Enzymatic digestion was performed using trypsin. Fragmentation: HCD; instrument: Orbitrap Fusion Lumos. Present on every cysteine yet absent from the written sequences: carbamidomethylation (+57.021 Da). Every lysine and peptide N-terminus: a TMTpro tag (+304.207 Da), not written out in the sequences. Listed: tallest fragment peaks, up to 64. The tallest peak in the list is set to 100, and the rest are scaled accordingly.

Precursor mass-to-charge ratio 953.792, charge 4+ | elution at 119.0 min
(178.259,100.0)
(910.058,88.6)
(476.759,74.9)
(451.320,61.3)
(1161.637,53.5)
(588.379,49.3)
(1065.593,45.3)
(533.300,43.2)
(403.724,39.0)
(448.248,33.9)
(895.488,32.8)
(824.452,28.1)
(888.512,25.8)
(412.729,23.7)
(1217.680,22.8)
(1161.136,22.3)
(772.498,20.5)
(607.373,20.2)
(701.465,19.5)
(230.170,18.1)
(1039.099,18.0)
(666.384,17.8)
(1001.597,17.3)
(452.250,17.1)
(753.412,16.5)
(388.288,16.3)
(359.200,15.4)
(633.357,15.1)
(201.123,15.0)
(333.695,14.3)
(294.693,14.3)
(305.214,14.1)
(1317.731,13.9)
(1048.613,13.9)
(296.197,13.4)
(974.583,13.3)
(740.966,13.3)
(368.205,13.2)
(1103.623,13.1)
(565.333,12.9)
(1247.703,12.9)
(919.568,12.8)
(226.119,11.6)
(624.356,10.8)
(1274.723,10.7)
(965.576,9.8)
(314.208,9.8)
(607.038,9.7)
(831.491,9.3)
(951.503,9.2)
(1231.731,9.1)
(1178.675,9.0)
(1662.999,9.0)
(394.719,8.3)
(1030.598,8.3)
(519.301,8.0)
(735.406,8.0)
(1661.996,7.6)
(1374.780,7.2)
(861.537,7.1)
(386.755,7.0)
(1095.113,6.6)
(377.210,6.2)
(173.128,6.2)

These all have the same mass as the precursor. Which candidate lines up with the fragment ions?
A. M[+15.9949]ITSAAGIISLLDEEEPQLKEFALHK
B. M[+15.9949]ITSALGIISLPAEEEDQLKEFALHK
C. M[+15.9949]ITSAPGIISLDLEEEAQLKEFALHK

Pick A, M[+15.9949]ITSAAGIISLLDEEEPQLKEFALHK. In terms of matched b and y ions, the counts are 26 for A, 15 for B and 15 for C.

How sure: 0.99
Peak annotations: 451.320 is y1, 588.379 is y2, 294.693 is y2++, 701.465 is y3, 772.498 is y4, 386.755 is y4++, 919.568 is y5, 1048.613 is y6, 740.966 is y7++, 861.537 is y9++, 910.058 is y10++, 607.038 is y10+++, 974.583 is y11++, 1039.099 is y12++, 1103.623 is y13++, 1161.136 is y14++, 1217.680 is y15++, 1317.731 is y17++, 452.250 is b1, 565.333 is b2, 666.384 is b3, 753.412 is b4, 824.452 is b5, 895.488 is b6, 1065.593 is b8, 1178.675 is b9, 1030.598 is y6-H2O, 965.576 is y11-H2O++, 1095.113 is y13-NH3++, 735.406 is b4-H2O, 831.491 is b6-CH4SO, 888.512 is b7-CH4SO, 1001.597 is b8-CH4SO, 1247.703 is b10-H2O, 173.128 is internal IS-CO, 201.123 is internal IS, 226.119 is internal PQ, 296.197 is internal IIS-H2O, 314.208 is internal IIS, 305.214 is intact tag, 607.373 is y10+++ iso1, 1161.637 is y14++ iso1